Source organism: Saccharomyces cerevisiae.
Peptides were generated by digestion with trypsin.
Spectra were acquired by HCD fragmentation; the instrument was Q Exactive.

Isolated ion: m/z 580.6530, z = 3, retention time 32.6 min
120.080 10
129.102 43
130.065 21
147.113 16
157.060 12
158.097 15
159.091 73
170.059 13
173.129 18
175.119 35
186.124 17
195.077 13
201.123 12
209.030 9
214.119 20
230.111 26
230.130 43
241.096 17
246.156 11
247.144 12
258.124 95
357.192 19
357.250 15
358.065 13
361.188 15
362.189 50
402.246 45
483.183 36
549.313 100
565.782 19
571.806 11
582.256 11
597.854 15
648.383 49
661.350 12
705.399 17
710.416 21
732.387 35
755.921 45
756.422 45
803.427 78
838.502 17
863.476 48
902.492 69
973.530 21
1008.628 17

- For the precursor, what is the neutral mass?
  M = (m/z − 1.00728) × 3 = 1738.937 Da.

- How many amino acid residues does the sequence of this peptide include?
  Residues: 16.

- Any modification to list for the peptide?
  No.

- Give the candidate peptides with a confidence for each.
  TQTGSAWGIKPQQPIK (very high, 99%)

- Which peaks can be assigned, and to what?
  129.102: y1-H2O; 147.113: y1; 159.091: imm(W); 230.111: b2; 357.250: y3; 597.854: y10++; 705.399: y13++; 710.416: y6; 755.921: y14++; 756.422: y14++ isotope; 838.502: y7; 1008.628: y9
Another precursor seems to contribute: WAVAASQAVEK (2+), giving 258.124: b2; 357.192: b3; 661.350: y6; 732.387: y7; 803.427: y8; 902.492: y9; 973.530: y10